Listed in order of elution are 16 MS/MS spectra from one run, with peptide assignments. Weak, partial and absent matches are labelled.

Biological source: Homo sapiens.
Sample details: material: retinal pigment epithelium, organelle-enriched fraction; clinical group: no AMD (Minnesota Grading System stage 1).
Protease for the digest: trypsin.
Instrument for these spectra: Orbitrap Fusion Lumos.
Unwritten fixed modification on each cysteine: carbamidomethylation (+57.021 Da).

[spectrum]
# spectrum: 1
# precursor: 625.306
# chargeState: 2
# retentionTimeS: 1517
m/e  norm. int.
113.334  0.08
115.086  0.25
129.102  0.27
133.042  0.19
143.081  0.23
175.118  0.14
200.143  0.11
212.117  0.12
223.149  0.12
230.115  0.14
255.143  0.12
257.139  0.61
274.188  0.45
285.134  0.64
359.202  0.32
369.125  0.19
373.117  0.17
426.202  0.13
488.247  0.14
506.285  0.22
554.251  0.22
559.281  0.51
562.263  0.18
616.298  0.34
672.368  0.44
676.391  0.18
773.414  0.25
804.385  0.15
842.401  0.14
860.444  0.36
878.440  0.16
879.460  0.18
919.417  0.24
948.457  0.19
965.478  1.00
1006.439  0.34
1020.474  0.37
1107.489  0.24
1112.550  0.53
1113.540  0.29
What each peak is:
- y1+ +R, 175.118
- y4+ +PHP, 506.285
- y6+ +AV, 676.391
- y8+ +SD, 878.440
- y9+ +S, 965.478
- y10+ +F, 1112.550
- b2+ +HF, 285.134
- y2-NH3+, 255.143
- y7-H2O+, 773.414
- y8-H2O+, 860.444
- y9-NH3+, 948.457
- a2+, 257.139
- precursor-H2O++, 616.298
Peptide call: HFSSDAVPHPR (confident, 99%)
Explained intensity: 43%
Protein's organism: Homo sapiens
Probable co-eluting peptide: AATSDLEHYDK [z=2] - b2+ 143.081, y4+ 562.263, y6+ 804.385, y7+ 919.417, y9+ 1107.489

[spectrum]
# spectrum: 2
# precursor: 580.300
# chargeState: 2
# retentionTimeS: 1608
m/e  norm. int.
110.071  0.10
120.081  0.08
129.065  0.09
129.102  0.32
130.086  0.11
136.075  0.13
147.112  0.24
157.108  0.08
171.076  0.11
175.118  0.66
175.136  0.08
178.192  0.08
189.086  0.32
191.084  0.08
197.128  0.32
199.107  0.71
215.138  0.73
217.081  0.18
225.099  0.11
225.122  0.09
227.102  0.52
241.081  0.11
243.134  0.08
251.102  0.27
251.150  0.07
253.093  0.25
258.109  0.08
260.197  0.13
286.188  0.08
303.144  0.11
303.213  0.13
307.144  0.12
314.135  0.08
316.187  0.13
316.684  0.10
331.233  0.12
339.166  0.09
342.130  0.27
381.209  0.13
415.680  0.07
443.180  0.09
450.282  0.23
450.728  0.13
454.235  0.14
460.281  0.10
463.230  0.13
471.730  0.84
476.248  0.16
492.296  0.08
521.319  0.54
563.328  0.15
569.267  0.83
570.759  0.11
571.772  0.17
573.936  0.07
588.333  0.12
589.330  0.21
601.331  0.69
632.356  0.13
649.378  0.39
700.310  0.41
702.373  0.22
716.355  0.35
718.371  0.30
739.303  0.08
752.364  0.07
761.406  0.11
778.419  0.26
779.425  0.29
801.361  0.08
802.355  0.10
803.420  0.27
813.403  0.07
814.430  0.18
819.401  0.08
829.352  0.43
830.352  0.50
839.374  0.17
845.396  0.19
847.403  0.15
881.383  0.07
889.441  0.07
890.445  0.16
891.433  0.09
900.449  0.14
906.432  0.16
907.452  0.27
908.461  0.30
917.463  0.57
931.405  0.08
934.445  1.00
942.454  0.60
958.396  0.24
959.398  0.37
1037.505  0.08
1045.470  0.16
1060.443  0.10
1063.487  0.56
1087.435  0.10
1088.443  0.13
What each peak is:
- y1+ +K, 147.112
- y2+ +L, 260.197
- y3+ +A, 331.233
- y4+ +E, 460.281
- y5+ +Q, 588.333
- y6+ +N, 702.373
- y7+ +T, 803.420
- y8+ +N, 917.463
- b2+ +EI, 243.134
- y1-H2O+, 129.102
- y1-NH3+, 130.086
- y8-NH3+, 900.449
- y8-NH3++, 450.728
- b2-H2O+, 225.122
- b3-H2O+, 339.166
- a2+, 215.138
Peptide call: EINTNQEALK (probable, 90%)
Explained intensity: 15%
Protein's organism: Homo sapiens
Probable co-eluting peptide: RPAEDMEEEQAFKR [z=3] - y1+ 175.118, y2+ 303.213, y3+ 450.282, y4+ 521.319, b5+ 569.267, y5+ 649.378, b6+ 700.310, y6+ 778.419, b7+ 829.352, b8+ 958.396, b9+ 1087.435

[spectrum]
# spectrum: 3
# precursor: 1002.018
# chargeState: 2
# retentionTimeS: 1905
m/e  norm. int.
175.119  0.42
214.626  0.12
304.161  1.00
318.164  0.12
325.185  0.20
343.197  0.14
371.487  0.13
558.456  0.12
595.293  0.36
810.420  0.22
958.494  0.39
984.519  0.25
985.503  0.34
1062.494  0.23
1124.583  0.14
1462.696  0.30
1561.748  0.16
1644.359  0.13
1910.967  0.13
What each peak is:
- y1+ +R, 175.119
- y5+, 595.293
- y7+ +SK, 810.420
- y13+, 1462.696
- b4+, 343.197
- b4-H2O+, 325.185
Peptide call: AAISVVTAEVHDSKPHEGR (probable, 90%)
Explained intensity: 33%
Protein's organism: Homo sapiens

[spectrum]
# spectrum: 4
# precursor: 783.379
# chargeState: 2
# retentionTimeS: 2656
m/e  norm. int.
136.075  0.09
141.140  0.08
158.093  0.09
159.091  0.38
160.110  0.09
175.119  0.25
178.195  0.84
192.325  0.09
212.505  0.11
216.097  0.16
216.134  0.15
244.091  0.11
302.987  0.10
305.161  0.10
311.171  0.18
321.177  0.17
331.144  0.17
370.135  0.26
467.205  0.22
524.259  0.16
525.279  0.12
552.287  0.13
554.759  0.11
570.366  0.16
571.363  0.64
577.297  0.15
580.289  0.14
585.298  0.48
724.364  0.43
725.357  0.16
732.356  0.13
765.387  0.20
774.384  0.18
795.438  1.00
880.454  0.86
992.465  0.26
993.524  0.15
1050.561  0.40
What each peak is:
- y3+ +SSK, 321.177
- y5+ +QQ, 577.297
- y6+ +F, 724.364
- y8+ +GV, 880.454
- y10+ +GI, 1050.561
- b2+ +QS, 216.097
- y2-H2O+, 216.134
- b4-NH3+, 370.135
- precursor-H2O++, 774.384
- GEG internal, 244.091
Peptide call: QSNGEGIGVFQQSSK (confident, 99%)
Explained intensity: 30%
Protein's organism: Homo sapiens

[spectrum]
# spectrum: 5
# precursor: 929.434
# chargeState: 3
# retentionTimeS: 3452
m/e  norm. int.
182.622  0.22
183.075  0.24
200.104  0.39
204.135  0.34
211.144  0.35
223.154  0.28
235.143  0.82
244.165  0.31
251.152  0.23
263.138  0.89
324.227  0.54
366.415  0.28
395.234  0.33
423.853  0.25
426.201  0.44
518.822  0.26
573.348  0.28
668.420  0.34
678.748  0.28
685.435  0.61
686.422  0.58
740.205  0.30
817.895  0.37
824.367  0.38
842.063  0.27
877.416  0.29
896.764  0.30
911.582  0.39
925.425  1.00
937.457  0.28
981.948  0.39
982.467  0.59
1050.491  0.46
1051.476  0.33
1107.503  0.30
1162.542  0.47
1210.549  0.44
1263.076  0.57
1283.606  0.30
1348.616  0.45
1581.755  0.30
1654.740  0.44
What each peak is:
- y2+ +GK, 204.135
- y10+, 877.416
- y12+ +ER, 1162.542
- y13+ +W, 1348.616
- y16++ +ASQ, 817.895
- y18++ +TN, 925.425
- y19++ +I, 981.948
- y20++ +H, 1050.491
- y21++ +N, 1107.503
- b2+ +VY, 263.138
- b3+ +Y, 426.201
- b6+ +FNH, 824.367
- b7+ +I, 937.457
- a2+, 235.143
Peptide call: VYYFNHITNASQWERPSGNSSSGGK (probable, 90%)
Explained intensity: 41%
Protein's organism: Homo sapiens

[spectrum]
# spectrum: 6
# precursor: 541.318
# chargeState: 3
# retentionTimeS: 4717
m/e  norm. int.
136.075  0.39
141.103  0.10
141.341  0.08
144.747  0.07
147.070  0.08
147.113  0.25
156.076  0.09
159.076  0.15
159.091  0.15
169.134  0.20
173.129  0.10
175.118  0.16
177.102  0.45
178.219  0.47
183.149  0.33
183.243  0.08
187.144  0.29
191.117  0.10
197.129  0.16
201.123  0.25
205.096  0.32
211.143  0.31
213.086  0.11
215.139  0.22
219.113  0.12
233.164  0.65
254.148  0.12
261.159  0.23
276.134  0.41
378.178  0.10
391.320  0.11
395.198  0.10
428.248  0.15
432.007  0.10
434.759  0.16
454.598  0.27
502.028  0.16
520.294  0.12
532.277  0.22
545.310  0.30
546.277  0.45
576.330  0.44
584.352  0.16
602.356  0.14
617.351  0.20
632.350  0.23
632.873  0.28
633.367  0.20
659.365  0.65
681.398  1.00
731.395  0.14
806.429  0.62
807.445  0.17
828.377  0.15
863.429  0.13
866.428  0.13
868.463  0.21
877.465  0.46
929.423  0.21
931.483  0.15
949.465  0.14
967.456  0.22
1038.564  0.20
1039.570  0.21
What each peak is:
- y1+ +K, 147.113
- y5+, 602.356
- y7+ +HE, 868.463
- y9+ +GL, 1038.564
- y10++ +L, 576.330
- y11++ +L, 632.873
- y12++ +P, 681.398
- y12+++, 454.598
- b2+ +IF, 261.159
- y5-H2O+, 584.352
- a2+, 233.164
- y9+ M+1, 1039.570
Peptide call: IFPLLGLHEEGLRK (confident, 99%)
Explained intensity: 27%
Protein's organism: Homo sapiens

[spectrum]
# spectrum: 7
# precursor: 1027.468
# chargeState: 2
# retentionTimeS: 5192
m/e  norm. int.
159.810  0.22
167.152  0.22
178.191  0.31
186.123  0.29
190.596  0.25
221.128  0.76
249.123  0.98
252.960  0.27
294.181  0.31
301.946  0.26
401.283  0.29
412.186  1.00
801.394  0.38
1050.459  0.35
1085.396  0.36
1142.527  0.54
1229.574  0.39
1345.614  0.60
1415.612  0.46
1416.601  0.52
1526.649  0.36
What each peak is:
- y6+, 801.394
- y9+ +PED, 1142.527
- y10+ +S, 1229.574
- y12+ +AD, 1415.612
- b2+ +TF, 249.123
- b3+ +Y, 412.186
- y13-NH3+, 1526.649
- a2+, 221.128
Peptide call: TFYVQADSPEDMHSWIK (probable, 90%)
Explained intensity: 53%
Protein's organism: Homo sapiens

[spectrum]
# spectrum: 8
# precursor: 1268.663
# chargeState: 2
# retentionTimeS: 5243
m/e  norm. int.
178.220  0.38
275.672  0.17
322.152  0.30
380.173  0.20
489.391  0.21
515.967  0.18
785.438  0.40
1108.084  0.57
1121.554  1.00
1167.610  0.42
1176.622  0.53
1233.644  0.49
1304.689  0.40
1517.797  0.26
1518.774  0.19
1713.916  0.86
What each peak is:
- y7+, 785.438
- y11+, 1233.644
- y12+ +A, 1304.689
- y16+, 1713.916
- y20++, 1108.084
- y21++ +H, 1176.622
- b3+ +SPH, 322.152
- y21-H2O++, 1167.610
Peptide call: SPHPYQLPQALAPHVDFVGGLHR (probable, 90%)
Explained intensity: 60%
Protein's organism: Homo sapiens

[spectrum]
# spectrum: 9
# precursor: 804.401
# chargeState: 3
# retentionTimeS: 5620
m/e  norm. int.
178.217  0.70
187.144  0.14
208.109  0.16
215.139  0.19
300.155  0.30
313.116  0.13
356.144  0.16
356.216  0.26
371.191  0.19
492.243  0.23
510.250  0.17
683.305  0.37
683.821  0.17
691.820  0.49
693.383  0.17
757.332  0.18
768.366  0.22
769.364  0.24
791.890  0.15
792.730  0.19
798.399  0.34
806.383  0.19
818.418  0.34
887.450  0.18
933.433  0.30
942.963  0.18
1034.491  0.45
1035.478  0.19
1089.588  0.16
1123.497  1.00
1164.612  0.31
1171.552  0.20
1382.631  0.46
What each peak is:
- y7+, 818.418
- y8+ +D, 933.433
- y9+ +T, 1034.491
- y10+ +H, 1171.552
- y12+ +PN, 1382.631
- y12++, 691.820
- y16++, 942.963
- y12-NH3++, 683.305
- b2-H2O+, 208.109
- b5-NH3+, 510.250
- precursor-H2O+++, 798.399
- LEL internal, 356.216
Peptide call: QPSLTLELFPNHTDNLNSSQR (probable, 90%)
Explained intensity: 41%
Protein's organism: Homo sapiens

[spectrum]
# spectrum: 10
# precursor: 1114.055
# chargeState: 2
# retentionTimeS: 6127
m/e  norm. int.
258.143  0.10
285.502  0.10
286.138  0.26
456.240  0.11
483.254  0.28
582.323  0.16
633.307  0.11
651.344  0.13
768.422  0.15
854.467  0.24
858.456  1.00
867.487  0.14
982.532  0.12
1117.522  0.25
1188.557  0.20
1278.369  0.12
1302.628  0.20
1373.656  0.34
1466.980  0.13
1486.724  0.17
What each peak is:
- y5+, 633.307
- y7+ +PK, 858.456
- y10+ +GSD, 1117.522
- y11+ +A, 1188.557
- y12+ +N, 1302.628
- y13+ +A, 1373.656
- y14+ +I, 1486.724
- b3+ +DGL, 286.138
- b8+, 854.467
- a3+, 258.143
Peptide call: DGLLDLNIANAGSDPKDLEEK (probable, 90%)
Explained intensity: 66%
Protein's organism: Homo sapiens

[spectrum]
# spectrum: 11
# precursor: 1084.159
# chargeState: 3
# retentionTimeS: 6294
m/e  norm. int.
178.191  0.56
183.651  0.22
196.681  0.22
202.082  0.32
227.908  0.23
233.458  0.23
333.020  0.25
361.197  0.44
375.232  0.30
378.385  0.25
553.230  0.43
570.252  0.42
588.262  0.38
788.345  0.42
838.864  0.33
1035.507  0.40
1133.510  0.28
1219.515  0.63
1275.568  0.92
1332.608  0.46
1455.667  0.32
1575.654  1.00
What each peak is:
- y3+ +TVR, 375.232
- y11+, 1219.515
- y14+ +PCV, 1575.654
- y14++, 788.345
- y15++ +T, 838.864
- y24++, 1275.568
- b2+ +SN, 202.082
- b6+, 588.262
- b6-H2O+, 570.252
Peptide call: SNADSLIGLDLSSVSDTPCVSSTDHDSDTVR (possible, 60%)

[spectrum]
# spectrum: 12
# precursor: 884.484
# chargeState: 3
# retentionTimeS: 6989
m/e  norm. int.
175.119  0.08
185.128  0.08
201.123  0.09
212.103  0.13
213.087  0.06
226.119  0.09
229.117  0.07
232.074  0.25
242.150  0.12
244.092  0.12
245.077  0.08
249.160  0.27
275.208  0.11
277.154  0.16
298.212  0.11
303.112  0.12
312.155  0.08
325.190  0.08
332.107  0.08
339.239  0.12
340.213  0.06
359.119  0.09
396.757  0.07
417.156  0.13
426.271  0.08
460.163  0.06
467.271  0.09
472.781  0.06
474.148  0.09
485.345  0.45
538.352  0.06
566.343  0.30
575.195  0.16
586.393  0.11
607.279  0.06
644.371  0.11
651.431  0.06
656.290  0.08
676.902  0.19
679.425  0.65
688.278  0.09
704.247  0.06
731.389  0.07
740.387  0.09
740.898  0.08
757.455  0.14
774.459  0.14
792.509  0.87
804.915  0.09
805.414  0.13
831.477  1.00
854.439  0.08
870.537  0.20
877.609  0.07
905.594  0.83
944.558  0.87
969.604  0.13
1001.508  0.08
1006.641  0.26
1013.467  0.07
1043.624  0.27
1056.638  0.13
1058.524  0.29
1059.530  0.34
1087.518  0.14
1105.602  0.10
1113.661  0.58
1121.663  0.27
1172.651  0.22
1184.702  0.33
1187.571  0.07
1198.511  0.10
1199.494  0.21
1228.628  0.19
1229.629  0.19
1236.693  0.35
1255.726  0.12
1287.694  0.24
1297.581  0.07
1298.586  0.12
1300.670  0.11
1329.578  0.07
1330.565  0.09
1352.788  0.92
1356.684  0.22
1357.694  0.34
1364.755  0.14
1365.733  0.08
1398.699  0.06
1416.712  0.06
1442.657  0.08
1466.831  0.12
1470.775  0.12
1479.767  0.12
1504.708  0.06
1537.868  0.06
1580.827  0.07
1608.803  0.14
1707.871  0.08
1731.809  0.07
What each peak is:
- y2+ +KK, 275.208
- y4+ +PL, 485.345
- y5+ +T, 586.393
- y7+ +GM, 774.459
- y8+ +G, 831.477
- y9+ +L, 944.558
- y9++, 472.781
- y10+ +V, 1043.624
- y11+ +E, 1172.651
- y12+ +D, 1287.694
- b4+, 467.271
- b5+ +V, 566.343
- b6+ +L, 679.425
- b6++, 340.213
- b7+ +L, 792.509
- b7++, 396.757
- b8+ +L, 905.594
- b9+ +T, 1006.641
- b10+ +D, 1121.663
- b11+ +D, 1236.693
- b12+ +Q, 1364.755
- b13+ +D, 1479.767
- b13++, 740.387
- b14+ +E, 1608.803
- b14++, 804.915
- b15+ +V, 1707.871
- b15++, 854.439
- b13-H2O++, 731.389
- a6+, 651.431
- a14+, 1580.827
- EV-CO internal, 201.123
- PN internal, 212.103
- EV internal, 229.117
- DQ internal, 244.092
- DE internal, 245.077
- TDD internal, 332.107
- PLK internal, 339.239
- DDQ internal, 359.119
- NVVL internal, 426.271
- TDDQ internal, 460.163
- DDQD internal, 474.148
- b14++ M+1, 805.414
Peptide call: RPNVVLLLTDDQDEVLGGMTPLKK (confident, 99%)
Explained intensity: 52%
Protein's organism: Homo sapiens

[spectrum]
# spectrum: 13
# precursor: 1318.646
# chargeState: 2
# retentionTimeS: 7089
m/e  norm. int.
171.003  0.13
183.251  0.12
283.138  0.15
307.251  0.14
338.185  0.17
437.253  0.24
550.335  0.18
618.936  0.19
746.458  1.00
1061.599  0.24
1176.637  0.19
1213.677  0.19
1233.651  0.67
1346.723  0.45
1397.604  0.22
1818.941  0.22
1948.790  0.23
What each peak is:
- y2+ +YR, 338.185
- y3+ +V, 437.253
- y4+ +I, 550.335
- y6+ +PV, 746.458
- y9+ +SDI, 1061.599
- y10+ +D, 1176.637
- y11+ +G, 1233.651
- y12+ +L, 1346.723
- y16+, 1818.941
- b4-H2O+, 283.138
Peptide call: AAASMGDTLSEQQLGDSDIPVIVYR (probable, 90%)
Explained intensity: 74%
Protein's organism: Homo sapiens

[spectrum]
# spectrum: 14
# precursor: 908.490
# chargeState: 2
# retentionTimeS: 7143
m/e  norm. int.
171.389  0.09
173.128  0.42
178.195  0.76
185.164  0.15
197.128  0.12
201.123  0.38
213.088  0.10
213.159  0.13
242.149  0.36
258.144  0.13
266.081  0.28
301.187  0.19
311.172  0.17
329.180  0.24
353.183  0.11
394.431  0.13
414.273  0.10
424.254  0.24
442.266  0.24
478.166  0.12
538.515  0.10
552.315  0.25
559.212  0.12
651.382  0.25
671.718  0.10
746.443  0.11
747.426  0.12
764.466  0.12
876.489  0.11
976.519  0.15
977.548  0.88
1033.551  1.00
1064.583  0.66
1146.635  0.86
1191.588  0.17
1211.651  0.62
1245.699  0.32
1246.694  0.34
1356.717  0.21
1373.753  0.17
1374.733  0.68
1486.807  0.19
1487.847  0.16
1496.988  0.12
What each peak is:
- y8+, 977.548
- y9+ +S, 1064.583
- y10+ +F, 1211.651
- b2+ +SL, 201.123
- b4+ +IQ, 442.266
- b4-H2O+, 424.254
- a2+, 173.128
- a4+, 414.273
Peptide call: SLIQYFSPVIQDHLR (probable, 85%)
Explained intensity: 29%
Protein's organism: Homo sapiens

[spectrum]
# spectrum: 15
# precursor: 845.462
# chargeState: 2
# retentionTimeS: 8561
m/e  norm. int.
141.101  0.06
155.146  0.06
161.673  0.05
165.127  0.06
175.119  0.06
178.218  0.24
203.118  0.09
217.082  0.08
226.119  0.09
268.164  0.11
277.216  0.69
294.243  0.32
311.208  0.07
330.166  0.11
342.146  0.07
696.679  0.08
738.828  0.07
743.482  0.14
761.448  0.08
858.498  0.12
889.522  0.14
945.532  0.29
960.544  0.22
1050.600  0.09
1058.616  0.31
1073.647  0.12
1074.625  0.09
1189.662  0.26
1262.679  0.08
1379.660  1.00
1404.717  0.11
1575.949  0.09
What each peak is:
- y1+ +R, 175.119
- y6+, 743.482
- y7+ +D, 858.498
- y8+ +S, 945.532
- y9+ +L, 1058.616
- y10+ +M, 1189.662
- b3-H2O+, 268.164
- DLT internal, 330.166
Peptide call: ATLSQMLSDLTLQLR (probable, 90%)
Explained intensity: 26%
Protein's organism: Homo sapiens

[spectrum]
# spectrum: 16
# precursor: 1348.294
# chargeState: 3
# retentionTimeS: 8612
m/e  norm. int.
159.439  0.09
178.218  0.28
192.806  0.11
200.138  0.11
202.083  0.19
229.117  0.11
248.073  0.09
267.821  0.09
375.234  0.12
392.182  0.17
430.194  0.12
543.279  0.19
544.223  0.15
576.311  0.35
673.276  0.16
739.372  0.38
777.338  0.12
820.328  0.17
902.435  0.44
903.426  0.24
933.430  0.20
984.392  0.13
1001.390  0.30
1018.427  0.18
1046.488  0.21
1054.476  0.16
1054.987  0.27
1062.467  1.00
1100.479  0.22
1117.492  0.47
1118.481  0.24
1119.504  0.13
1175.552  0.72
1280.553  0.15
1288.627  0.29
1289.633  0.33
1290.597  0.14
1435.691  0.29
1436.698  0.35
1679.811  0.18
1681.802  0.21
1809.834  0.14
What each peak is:
- y3+ +SLR, 375.234
- y5+ +SN, 576.311
- y6+ +Y, 739.372
- y7+ +Y, 902.435
- y8+ +C, 1062.467
- y9+ +L, 1175.552
- y10+ +L, 1288.627
- y11+ +F, 1435.691
- y17++, 1054.476
- b9+, 1018.427
- b10+ +V, 1117.492
- b11+ +Y, 1280.553
- y28-H2O++, 1681.802
- b9-NH3+, 1001.390
- b10-NH3+, 1100.479
- SN internal, 202.083
- ID internal, 229.117
- YID internal, 392.182
- SDNL internal, 430.194
- PTTED internal, 544.223
- y17++ M+1, 1054.987
- y10+ M+1, 1289.633
- y11+ M+1, 1436.698
Peptide call: VSCSDNLNQVYIDISNIPTTEDEFLLCYYSNSLR (probable, 90%)
Explained intensity: 70%
Protein's organism: Homo sapiens